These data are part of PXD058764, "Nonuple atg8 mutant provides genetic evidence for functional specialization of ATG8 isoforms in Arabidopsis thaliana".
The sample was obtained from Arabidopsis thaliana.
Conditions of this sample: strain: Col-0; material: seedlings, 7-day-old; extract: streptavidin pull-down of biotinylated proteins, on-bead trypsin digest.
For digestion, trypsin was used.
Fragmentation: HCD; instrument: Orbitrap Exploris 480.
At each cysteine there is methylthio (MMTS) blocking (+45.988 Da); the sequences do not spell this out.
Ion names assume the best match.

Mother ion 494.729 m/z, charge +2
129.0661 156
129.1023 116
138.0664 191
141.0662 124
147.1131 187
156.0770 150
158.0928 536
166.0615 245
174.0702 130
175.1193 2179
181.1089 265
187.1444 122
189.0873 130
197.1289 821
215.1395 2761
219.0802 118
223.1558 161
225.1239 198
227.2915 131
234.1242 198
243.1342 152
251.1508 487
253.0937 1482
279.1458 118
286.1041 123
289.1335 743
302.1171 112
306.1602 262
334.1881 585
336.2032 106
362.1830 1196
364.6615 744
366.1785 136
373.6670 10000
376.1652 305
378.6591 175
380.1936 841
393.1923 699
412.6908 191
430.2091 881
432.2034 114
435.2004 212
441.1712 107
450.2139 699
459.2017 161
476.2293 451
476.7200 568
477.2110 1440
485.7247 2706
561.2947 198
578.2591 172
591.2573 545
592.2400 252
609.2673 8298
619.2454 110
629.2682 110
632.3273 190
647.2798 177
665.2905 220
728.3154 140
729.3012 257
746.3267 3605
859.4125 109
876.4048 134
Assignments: 175.1193 is y1 | 306.1602 is y2 | 393.1923 is y3 | 609.2673 is y5 | 746.3267 is y6 | 373.6670 is y6²⁺ | 859.4125 is y7 | 430.2091 is y7²⁺ | 243.1342 is b2 | 380.1936 is b3 | 158.0928 is y1-NH3 | 289.1335 is y2-NH3 | 376.1652 is y3-NH3 | 476.2293 is y4-H2O | 591.2573 is y5-H2O | 592.2400 is y5-NH3 | 728.3154 is y6-H2O | 729.3012 is y6-NH3 | 364.6615 is y6-H2O²⁺ | 225.1239 is b2-H2O | 362.1830 is b3-H2O | 477.2110 is b4-H2O | 578.2591 is b5-H2O | 665.2905 is b6-H2O | 215.1395 is a2 | 485.7247 is parent-H2O²⁺ | 189.0873 is int TS | 219.0802 is int SM | 223.1558 is int LH-CO | 251.1508 is int LH | 253.0937 is int HD | 366.1785 is int LHD | 441.1712 is int HDTS
Ranking:
  ELHDTSMR 99%
Molecular formula: C39H65N13O15S; Monoisotopic mass: 987.4444 Da; Bond coverage: 6 of 7; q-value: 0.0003; Peptide ends: one end was not made by the enzyme; Order taken from the database: D4-T5